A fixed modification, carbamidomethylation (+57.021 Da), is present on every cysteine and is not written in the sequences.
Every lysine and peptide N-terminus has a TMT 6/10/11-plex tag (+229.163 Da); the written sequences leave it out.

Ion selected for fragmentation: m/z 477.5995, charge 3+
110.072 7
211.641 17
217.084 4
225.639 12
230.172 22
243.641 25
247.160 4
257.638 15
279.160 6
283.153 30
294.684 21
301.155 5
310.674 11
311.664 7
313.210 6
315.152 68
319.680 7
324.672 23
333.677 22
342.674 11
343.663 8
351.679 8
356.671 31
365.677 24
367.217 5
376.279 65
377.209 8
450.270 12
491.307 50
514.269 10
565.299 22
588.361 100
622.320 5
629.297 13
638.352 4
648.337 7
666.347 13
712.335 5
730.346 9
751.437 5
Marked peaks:
376.279 y1 +K
491.307 y2 +D
588.361 y3 +P
294.684 y3++
377.209 b1 +M[+15.9949]
514.269 b2 +H
257.638 b2++
629.297 b3 +D
315.152 b3++
730.346 b4 +T
365.677 b4++
450.270 b2-CH4SO
565.299 b3-CH4SO
666.347 b4-CH4SO
712.335 b4-H2O
356.671 b4-H2O++
217.084 int(DT)
110.072 imm. H
230.172 tag ion
Candidate: M[+15.9949]HDTLPDK (high, 99%)
Modified residues: oxidation on M1
Matched intensity: 69%
Cleavages seen: 7 of 7
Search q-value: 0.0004
Source protein: Succinate dehydrogenase (Dhaf_0773, B8FWV1)
Location: 393-400
Protein's organism: Desulfitobacterium hafniense
Precursor neutral mass: 1429.777 Da
Order not shown by the fragments: none

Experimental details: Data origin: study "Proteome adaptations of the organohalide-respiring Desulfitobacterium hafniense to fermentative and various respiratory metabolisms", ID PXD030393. Sample organism: Desulfitobacterium hafniense DCB-2. Sample conditions: strain: DCB-2; material: cells; extract: OFF-Gel peptide fraction; fraction: 04. Digestion was done with trypsin. Fragmentation was carried out by HCD, with Orbitrap Fusion Lumos as the instrument.